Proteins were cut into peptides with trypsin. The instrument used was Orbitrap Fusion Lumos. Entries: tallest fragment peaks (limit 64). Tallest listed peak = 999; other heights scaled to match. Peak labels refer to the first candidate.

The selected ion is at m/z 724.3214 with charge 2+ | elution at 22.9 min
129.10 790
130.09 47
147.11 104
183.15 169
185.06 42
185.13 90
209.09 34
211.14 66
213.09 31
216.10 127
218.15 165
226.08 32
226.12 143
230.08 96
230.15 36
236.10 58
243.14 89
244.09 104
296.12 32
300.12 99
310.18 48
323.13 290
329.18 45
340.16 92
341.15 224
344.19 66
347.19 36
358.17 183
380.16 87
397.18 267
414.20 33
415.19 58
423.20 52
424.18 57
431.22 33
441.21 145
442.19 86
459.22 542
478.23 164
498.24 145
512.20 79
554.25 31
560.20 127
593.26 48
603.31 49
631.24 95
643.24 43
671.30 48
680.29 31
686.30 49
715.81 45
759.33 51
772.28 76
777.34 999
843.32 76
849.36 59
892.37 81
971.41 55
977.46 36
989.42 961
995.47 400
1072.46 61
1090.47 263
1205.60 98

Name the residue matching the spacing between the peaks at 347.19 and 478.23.
Gap: 131.04 | Match: methionine (M) | Residue mass: 131.04

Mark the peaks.
129.10	y1-18
130.09	y1-17
147.11	y1
213.09	int(PD)
218.15	y2
230.08	b2
230.15	int(KT)
243.14	int(NK)
300.12	int(DPS)
329.18	y3-18
340.16	b3-18
341.15	b3-17
344.19	int(NKT)
347.19	y3
358.17	b3
431.22	a4
441.21	b4-18
442.19	b4-17
459.22	b4
478.23	y4
512.20	int(PDPSD)
560.20	int(PSDME)
593.26	y5
631.24	int(PSDMEA)
643.24	int(PDPSDM)
671.30	b6
680.29	y6
715.81	precursor-17(2+)
759.33	y7-18
777.34	y7
892.37	y8
971.41	y9-18
989.42	y9
1072.46	y10-18
1090.47	y10

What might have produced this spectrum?
DNKTPDPSDMEAK - almost certain, 99%

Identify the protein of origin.
DNA-binding protein (CUC04_01980, A0A2G9IEU9), residues 35 to 47 (shared; other genes: 11).

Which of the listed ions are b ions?
b2, b3, b4 and b6.